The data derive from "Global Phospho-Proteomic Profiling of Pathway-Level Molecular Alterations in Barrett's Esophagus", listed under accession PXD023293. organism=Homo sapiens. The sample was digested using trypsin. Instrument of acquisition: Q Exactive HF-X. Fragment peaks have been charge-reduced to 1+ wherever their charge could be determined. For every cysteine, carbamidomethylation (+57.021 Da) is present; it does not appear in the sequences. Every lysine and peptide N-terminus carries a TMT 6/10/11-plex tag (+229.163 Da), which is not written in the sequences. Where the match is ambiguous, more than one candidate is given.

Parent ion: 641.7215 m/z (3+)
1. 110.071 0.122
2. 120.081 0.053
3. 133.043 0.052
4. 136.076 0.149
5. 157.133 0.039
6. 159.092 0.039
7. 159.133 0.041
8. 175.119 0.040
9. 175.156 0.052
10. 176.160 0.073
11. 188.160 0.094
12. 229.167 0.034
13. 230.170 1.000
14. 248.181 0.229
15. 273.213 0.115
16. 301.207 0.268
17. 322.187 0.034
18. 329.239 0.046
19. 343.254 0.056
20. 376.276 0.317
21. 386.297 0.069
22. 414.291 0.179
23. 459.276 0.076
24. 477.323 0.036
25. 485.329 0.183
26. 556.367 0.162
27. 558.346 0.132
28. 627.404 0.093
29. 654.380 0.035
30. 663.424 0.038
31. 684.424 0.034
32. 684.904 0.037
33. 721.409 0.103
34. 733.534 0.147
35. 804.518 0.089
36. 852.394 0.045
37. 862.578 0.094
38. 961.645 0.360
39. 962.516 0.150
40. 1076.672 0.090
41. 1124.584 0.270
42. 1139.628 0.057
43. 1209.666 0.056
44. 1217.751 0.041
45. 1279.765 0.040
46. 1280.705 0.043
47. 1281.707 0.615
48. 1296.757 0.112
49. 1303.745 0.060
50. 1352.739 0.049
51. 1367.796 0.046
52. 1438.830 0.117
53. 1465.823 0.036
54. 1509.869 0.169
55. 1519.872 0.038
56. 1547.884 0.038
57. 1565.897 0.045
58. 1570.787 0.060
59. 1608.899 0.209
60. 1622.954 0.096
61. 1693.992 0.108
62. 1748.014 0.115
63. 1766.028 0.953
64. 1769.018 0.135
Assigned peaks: y1 376.276 | y9 1367.796 | y10 1438.830 | y11 1509.869 | b1 343.254 | b2 414.291 | b3 485.329 | b4 556.367 | b12 1547.884 | a2 386.297 | Imm-F 120.081 | Imm-C(cam) 133.043 | Imm-Y 136.076 | whole tag 230.170
Best match: LAAAVLYFCPVLK (confidence 90%)
PTMs: only the fixed ones; Calculated mass: 1922.1469 Da; From protein: Isoform 3 of Sushi domain-containing protein 4 (SUSD4, Q5VX71-3); Residues the ladder does not order: V5-L12